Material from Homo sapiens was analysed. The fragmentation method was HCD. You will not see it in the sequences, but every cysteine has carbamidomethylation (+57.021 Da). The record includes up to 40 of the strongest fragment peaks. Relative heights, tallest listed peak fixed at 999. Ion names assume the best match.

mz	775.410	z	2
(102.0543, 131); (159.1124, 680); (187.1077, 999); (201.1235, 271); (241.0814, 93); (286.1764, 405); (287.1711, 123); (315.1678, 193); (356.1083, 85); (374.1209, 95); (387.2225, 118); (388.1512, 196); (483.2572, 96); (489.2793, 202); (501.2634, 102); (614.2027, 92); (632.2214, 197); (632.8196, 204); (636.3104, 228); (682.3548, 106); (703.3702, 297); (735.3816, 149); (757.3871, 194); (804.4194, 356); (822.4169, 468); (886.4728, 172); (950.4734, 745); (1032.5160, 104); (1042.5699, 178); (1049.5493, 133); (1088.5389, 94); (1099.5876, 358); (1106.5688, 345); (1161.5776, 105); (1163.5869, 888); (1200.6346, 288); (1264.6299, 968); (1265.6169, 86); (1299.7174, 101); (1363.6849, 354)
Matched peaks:
489.2793 → y5
636.3104 → y6 +M[Oxidation]
735.3816 → y7 +V
822.4169 → y8 +S
950.4734 → y9 +Q
1049.5493 → y10 +V
1106.5688 → y11 +G
1163.5869 → y12 +G
1264.6299 → y13 +T
632.8196 → y13++
1363.6849 → y14 +V
682.3548 → y14++
187.1077 → b2 +SV
286.1764 → b3 +V
387.2225 → b4 +T
501.2634 → b6 +GG
886.4728 → y9-CH4SO
1032.5160 → y10-NH3
1042.5699 → y11-CH4SO
1088.5389 → y11-H2O
1099.5876 → y12-CH4SO
1200.6346 → y13-CH4SO
483.2572 → b6-H2O
159.1124 → a2
201.1235 → internal VT
315.1678 → internal VQS
Candidates, best first: {"SVVTGGVQSVM[Oxidation]GSRLG": "90%"}
Mods: oxidation on M11 | Elemental formula: C63H112N20O23S | Calculated monoisotopic mass: 1548.7930 Da | Protein match: Perilipin-3 (PLIN3, O60664) | Position in protein: 167-182 | Organism: Homo sapiens